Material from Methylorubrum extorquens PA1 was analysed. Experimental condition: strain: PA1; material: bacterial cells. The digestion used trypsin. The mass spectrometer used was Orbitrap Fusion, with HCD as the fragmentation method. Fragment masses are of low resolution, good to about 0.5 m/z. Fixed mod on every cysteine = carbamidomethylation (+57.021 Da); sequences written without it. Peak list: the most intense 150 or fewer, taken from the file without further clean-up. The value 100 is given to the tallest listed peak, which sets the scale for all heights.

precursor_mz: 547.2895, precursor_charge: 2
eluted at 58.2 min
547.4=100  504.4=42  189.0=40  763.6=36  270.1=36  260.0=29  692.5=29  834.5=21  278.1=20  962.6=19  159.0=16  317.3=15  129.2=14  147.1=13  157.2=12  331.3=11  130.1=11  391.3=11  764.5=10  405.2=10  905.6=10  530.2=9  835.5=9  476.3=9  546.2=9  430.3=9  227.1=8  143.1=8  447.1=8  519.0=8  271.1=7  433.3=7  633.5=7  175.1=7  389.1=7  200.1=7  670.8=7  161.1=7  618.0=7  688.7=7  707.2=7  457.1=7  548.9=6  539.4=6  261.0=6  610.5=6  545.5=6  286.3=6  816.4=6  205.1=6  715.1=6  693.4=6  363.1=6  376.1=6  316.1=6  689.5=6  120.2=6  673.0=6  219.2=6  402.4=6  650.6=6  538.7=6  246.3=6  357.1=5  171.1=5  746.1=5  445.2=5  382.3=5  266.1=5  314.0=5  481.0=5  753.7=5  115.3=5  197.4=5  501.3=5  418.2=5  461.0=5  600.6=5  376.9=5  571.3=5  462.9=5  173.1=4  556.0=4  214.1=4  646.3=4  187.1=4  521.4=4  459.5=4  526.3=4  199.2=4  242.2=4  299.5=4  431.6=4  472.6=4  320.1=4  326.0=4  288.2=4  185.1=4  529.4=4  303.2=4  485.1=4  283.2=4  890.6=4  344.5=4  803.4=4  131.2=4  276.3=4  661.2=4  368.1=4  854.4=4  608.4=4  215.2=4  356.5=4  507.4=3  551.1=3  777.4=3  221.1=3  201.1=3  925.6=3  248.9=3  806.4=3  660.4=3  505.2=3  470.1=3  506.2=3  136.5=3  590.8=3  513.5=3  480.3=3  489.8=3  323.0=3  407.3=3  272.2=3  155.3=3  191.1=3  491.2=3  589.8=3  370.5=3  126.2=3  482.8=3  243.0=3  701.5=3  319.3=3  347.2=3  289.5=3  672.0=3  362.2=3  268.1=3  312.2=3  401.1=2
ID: MGAAAFDIAVK 0.99
Chemical formula: C49H80N12O14S
Monoisotopic mass: 1092.5638 Da
Precursor mass error: +0.6 ppm
Cleavages seen: 9 of 10
Residues whose order the peaks leave open: F6-D7
Assignments:
| m/z | ion |
|---|---|
| 147.1 | y1 |
| 246.3 | y2 |
| 317.3 | y3 |
| 430.3 | y4 |
| 692.5 | y6 |
| 763.6 | y7 |
| 834.5 | y8 |
| 905.6 | y9 |
| 962.6 | y10 |
| 189.0 | b2 |
| 260.0 | b3 |
| 331.3 | b4 |
| 777.4 | b8 |
| 129.2 | y1-18 |
| 171.1 | b2-18 |
| 242.2 | b3-18 |
| 646.3 | b7-18 |
| 161.1 | a2 |
| 303.2 | a4 |
| 120.2 | Imm-F |
| 693.4 | y6 M+1 |
| 764.5 | y7 M+1 |
| 835.5 | y8 M+1 |